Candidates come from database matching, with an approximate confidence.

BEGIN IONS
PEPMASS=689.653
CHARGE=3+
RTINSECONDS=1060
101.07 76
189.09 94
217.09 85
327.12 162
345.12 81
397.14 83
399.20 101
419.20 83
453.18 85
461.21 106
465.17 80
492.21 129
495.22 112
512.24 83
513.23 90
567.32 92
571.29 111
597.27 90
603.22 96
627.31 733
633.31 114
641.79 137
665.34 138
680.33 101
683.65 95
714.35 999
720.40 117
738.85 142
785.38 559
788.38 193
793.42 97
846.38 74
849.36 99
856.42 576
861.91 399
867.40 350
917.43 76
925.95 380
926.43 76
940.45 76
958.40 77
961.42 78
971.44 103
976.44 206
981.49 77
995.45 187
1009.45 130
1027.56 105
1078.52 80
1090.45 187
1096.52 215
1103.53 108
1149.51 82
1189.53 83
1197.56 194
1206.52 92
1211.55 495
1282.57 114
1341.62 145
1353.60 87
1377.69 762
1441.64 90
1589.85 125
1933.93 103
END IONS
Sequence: DTQFVRFDSDAASPREEP (99%)
Formula: C88H131N25O33 | Matched intensity: 62% | Bond coverage: 11 of 17 | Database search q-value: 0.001 | Source protein: HLA class I histocompatibility antigen, B alpha chain (HLA-B, P01889) | Location: 54-71 | Measured neutral mass: 2065.937 Da | Order not shown by the fragments: D1-T2, R6-D8, P14-E17
Identified fragments: 101.07 is Q immonium; 189.09 is a(2); 217.09 is b(2); 327.12 is b(3)-H2O; 419.20 is int. RFD; 465.17 is int. FDSD; 492.21 is b(4); 512.24 is y(4)-H2O; 513.23 is y(4)-NH3; 597.27 is b(10)-H2O²⁺; 627.31 is y(5); 641.79 is b(11)²⁺; 683.65 is parent-H2O³⁺; 714.35 is y(6); 738.85 is y(13)²⁺; 785.38 is y(7); 788.38 is y(14)²⁺; 856.42 is y(8); 861.91 is y(15)²⁺; 917.43 is y(16)-NH3²⁺; 925.95 is y(16)²⁺; 926.43 is y(16)²⁺ iso1; 971.44 is y(9); 976.44 is b(17)²⁺; 981.49 is a(8); 1009.45 is b(8); 1078.52 is b(9)-H2O; 1096.52 is b(9); 1211.55 is b(10); 1282.57 is b(11); 1353.60 is b(12); 1933.93 is b(17)-H2O

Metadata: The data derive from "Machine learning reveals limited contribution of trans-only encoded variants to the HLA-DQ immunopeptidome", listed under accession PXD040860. The sample is from Homo sapiens. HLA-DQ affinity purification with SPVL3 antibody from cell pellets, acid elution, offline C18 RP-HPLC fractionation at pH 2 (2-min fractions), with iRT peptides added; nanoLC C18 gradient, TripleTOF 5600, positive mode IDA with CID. The sample: run type: fraction series; strain: IHW09023; material: HLA-homozygous B lymphoblastoid cells; medium: RPMI with 15% fetal bovine serum and sodium pyruvate; extract: HLA-DQ-bound peptides (SPVL3 antibody affinity eluate); fraction: RP-HPLC fraction 19. Keep in mind that nobody digested this sample with a protease before measuring it. Mass spectrometer used: TripleTOF 5600.